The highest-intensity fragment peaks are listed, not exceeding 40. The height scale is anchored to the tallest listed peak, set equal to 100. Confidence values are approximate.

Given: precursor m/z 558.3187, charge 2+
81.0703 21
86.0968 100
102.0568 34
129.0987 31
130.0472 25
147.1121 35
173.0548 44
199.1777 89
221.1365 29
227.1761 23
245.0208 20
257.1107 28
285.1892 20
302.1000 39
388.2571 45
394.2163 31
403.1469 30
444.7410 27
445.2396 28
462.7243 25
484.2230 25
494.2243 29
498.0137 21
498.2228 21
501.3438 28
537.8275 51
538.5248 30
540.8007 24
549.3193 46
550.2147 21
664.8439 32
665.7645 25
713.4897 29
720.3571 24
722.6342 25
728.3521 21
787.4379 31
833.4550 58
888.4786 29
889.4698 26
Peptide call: DGETLVLQLK, probability 0.99
Modifications: none; Precursor mass error: -0.5 ppm; Precursor neutral mass: 1114.623 Da; Order not fixed by the main ion series: D1-G2, L5-V6, Q8-L9
Peaks accounted for:
81.0703 21 unassigned
86.0968 100 imm(L/I)
102.0568 34 imm(E)
129.0987 31 unassigned
130.0472 25 unassigned
147.1121 35 y1+
173.0548 44 b2+
199.1777 89 unassigned
221.1365 29 unassigned
227.1761 23 unassigned
245.0208 20 unassigned
257.1107 28 unassigned
285.1892 20 unassigned
302.1000 39 b3+
388.2571 45 y3+
394.2163 31 unassigned
403.1469 30 b4+
444.7410 27 unassigned
445.2396 28 unassigned
462.7243 25 unassigned
484.2230 25 unassigned
494.2243 29 unassigned
498.0137 21 unassigned
498.2228 21 b5-H2O+
501.3438 28 y4+
537.8275 51 unassigned
538.5248 30 unassigned
540.8007 24 unassigned
549.3193 46 precursor-H2O++
550.2147 21 unassigned
664.8439 32 unassigned
665.7645 25 unassigned
713.4897 29 y6+
720.3571 24 unassigned
722.6342 25 unassigned
728.3521 21 unassigned
787.4379 31 unassigned
833.4550 58 unassigned
888.4786 29 unassigned
889.4698 26 unassigned

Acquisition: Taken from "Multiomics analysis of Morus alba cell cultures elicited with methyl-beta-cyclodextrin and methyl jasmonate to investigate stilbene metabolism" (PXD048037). Organism of origin: Morus alba. Lyophilized cells washed, phenol protein extraction, methanol/ammonium acetate precipitation, trypsin digestion, C18 cleanup; Agilent 1290 UHPLC with AdvanceBio Peptide mapping column, 3-40% ACN gradient, 6550 iFunnel Q-TOF, Auto MS/MS top 20, label-free. Sample conditions: material: suspension culture cells; extract: total protein, phenol extraction, tryptic digest. The proteins underwent trypsin digestion. Mass spectrometer: 6550 iFunnel Q-TOF LC/MS. Fragmentation method: CID.